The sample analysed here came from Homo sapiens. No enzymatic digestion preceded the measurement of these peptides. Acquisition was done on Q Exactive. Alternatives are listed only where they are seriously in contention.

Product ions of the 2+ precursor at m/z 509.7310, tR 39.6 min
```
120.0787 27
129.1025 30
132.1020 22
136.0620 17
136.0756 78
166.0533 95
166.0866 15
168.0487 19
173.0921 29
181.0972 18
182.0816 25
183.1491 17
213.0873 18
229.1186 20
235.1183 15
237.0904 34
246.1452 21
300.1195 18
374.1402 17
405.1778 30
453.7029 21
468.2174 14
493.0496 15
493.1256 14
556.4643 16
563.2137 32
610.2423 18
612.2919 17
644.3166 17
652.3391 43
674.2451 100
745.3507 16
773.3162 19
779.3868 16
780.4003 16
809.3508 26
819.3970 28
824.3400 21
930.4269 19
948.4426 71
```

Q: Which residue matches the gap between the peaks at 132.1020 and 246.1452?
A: For a gap of 114.0432, the match is asparagine (N), with residue mass 114.0429.

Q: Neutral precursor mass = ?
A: Multiplying (m/z − 1.00728) by 2 gives a neutral mass of 1017.447 Da.

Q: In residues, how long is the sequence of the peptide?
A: 9 amino acid residues.

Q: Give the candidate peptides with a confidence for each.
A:
1. M[Oxidation]PEDGQVNI, 0.99

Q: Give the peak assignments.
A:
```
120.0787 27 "none"
129.1025 30 "none"
132.1020 22 "y1"
136.0620 17 "none"
136.0756 78 "none"
166.0533 95 "none"
166.0866 15 "none"
168.0487 19 "none"
173.0921 29 "none"
181.0972 18 "b2-CH4SO"
182.0816 25 "none"
183.1491 17 "none"
213.0873 18 "none"
229.1186 20 "y2-NH3"
235.1183 15 "none"
237.0904 34 "none"
246.1452 21 "y2"
300.1195 18 "none"
374.1402 17 "b3"
405.1778 30 "none"
453.7029 21 "none"
468.2174 14 "none"
493.0496 15 "none"
493.1256 14 "none"
556.4643 16 "none"
563.2137 32 "none"
610.2423 18 "none"
612.2919 17 "none"
644.3166 17 "none"
652.3391 43 "none"
674.2451 100 "b6"
745.3507 16 "none"
773.3162 19 "b7"
779.3868 16 "none"
780.4003 16 "none"
809.3508 26 "none"
819.3970 28 "none"
824.3400 21 "none"
930.4269 19 "none"
948.4426 71 "none"
```

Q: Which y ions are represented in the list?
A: y1 and y2.

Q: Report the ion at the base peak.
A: The peak at m/z 674.2451 belongs to b6, i.e. the first 6 residues (MPEDGQ), charge 1+.

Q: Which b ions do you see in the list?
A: b3, b6 and b7.

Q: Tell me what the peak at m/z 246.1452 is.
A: It is y2 at m/z 246.1452: the last 2 residues (NI), charge 1+.